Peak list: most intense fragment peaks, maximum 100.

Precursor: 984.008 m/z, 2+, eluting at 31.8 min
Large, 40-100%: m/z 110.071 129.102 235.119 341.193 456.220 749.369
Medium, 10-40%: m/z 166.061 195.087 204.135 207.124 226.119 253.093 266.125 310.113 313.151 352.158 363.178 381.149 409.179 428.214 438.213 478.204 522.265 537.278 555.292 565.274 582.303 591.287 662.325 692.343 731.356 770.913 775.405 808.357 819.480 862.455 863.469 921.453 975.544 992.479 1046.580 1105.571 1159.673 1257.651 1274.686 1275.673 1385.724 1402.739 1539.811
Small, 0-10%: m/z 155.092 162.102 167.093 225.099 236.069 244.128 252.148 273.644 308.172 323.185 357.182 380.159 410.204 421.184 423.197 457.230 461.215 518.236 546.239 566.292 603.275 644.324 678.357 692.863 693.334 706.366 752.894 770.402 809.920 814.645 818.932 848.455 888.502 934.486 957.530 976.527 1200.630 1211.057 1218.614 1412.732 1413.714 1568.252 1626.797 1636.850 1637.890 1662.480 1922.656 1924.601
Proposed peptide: SDKPHQN[+0.9840]LAIIGHVDHGK
Estimated confidence: 99%
Modified residues: deamidation on N7; Calculated mass: 1966.0021 Da; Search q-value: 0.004; Order taken from the database: S1-K3, G17-K18
Peak labels: [(110.071, "imm H"), (129.102, "y1-H2O"), (167.093, "internal GH-CO"), (195.087, "internal GH"), (204.135, "y2"), (207.124, "internal PH-CO"), (225.099, "internal DH-CO"), (235.119, "internal PH"), (244.128, "internal DK"), (253.093, "internal DH"), (266.125, "internal HQ"), (308.172, "internal IGH"), (310.113, "internal DHG"), (313.151, "b3-H2O"), (323.185, "y3-H2O"), (341.193, "y3"), (363.178, "internal PHQ"), (381.149, "internal HQN[+0.9840]"), (410.204, "b4-H2O"), (428.214, "b4"), (438.213, "y4-H2O"), (456.220, "y4"), (478.204, "internal PHQN[+0.9840]"), (537.278, "y5-H2O"), (555.292, "y5"), (565.274, "b5"), (591.287, "internal PHQN[+0.9840]L"), (662.325, "internal PHQN[+0.9840]LA"), (692.343, "y6"), (692.863, "y13-H2O^2+"), (693.334, "b6"), (731.356, "y7-H2O"), (749.369, "y7"), (770.402, "y14^2+"), (808.357, "b7"), (809.920, "y15-H2O^2+"), (818.932, "y15^2+"), (862.455, "y8"), (921.453, "b8"), (957.530, "y9-H2O"), (975.544, "y9"), (992.479, "b9"), (1046.580, "y10"), (1105.571, "b10"), (1159.673, "y11"), (1200.630, "b11-H2O"), (1257.651, "b12-H2O"), (1274.686, "y12"), (1275.673, "b12"), (1385.724, "y13-NH3"), (1402.739, "y13"), (1412.732, "b13"), (1539.811, "y14"), (1626.797, "b15"), (1636.850, "y15")]

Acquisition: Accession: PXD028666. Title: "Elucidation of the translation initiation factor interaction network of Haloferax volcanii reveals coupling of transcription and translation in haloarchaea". In terms of species, the sample is from Haloferax volcanii. Proteolysis was carried out with trypsin. Instrument = LTQ Orbitrap Velos; fragmentation = HCD.